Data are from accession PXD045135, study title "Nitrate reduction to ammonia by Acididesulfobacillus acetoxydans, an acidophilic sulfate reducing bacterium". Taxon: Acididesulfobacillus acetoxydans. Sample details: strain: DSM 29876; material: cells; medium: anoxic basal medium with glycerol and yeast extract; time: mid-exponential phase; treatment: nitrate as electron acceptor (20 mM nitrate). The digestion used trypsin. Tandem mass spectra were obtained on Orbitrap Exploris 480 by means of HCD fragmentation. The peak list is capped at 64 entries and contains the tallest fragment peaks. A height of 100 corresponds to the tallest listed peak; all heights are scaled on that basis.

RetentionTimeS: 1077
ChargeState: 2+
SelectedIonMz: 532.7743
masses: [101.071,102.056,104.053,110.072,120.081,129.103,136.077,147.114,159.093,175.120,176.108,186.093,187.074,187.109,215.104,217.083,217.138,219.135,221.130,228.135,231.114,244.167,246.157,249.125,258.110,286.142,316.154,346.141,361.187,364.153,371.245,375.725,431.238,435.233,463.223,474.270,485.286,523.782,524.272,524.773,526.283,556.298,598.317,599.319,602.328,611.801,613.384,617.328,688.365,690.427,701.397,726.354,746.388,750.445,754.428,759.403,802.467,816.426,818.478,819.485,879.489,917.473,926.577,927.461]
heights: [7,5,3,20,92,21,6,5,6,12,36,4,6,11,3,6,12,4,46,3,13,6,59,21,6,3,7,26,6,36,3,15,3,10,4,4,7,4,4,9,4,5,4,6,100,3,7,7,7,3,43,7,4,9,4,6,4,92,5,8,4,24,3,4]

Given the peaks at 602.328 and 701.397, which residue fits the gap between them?
The gap comes to 99.069. The residue that fits is valine (V), residue mass 99.068.

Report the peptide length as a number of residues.
It has 10 residues.

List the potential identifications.
FTDVAGIDAR - 99%

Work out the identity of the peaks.
175.120: y1, 246.157: y2, 361.187: y3, 474.270: y4, 602.328: y6, 701.397: y7, 816.426: y8, 917.473: y9, 249.125: b2, 364.153: b3, 463.223: b4, 231.114: b2-18, 346.141: b3-18, 221.130: a2, 187.074: int. DA, 187.109: int. DV-28, 215.104: int. DV, 217.083: int. TD, 228.135: int. VAG, 286.142: int. DVA, 316.154: int. TDV, 120.081: imm. F

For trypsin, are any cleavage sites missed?
No missed sites.

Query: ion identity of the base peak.
That peak, m/z 602.328, is y6: the last 6 residues (AGIDAR), charge 1+.

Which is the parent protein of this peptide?
Peptidase M42, domain 2 (DEACI_2551, A0A8S0WZA5), residues 89 to 98.

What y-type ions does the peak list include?
y1, y2, y3, y4, y6, y7, y8 and y9.